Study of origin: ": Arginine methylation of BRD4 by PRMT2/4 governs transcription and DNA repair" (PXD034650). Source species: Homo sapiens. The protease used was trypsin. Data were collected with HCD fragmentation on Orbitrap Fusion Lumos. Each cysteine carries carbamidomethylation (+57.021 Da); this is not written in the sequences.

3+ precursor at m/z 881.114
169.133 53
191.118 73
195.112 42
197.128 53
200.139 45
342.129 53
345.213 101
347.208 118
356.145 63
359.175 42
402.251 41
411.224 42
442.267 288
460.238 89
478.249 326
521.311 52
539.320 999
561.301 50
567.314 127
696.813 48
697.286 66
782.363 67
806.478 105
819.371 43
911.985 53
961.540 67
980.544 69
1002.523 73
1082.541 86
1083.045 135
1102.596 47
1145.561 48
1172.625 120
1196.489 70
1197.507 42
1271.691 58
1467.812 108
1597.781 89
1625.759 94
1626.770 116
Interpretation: FAKMPDEPEEPVVAVSSPAVPPPTK and a sodium ion in place of a proton (+21.982 Da), position not fixed by the fragments (low, 40%); else something else (low, 60%)
Precursor neutral mass: 2640.320 Da
Matched peaks:
169.133 53 int. PV-CO
191.118 73 a2
195.112 42 int. PP
197.128 53 int. PV
200.139 45 int. AK
342.129 53 int. PDE
345.213 101 y3
347.208 118 b3
356.145 63 unknown
359.175 42 unknown
402.251 41 unknown
411.224 42 unknown
442.267 288 y4
460.238 89 b4-H2O
478.249 326 b4
521.311 52 y5-H2O
539.320 999 y5
561.301 50 unknown
567.314 127 y12-NH3(2+)
696.813 48 b12(2+)
697.286 66 unknown
782.363 67 unknown
806.478 105 y8
819.371 43 b7
911.985 53 y18(2+)
961.540 67 unknown
980.544 69 y10
1002.523 73 unknown
1082.541 86 y21(2+)
1083.045 135 y21(2+) M+1
1102.596 47 unknown
1145.561 48 unknown
1172.625 120 unknown
1196.489 70 b10
1197.507 42 unknown
1271.691 58 unknown
1467.812 108 unknown
1597.781 89 unknown
1625.759 94 unknown
1626.770 116 unknown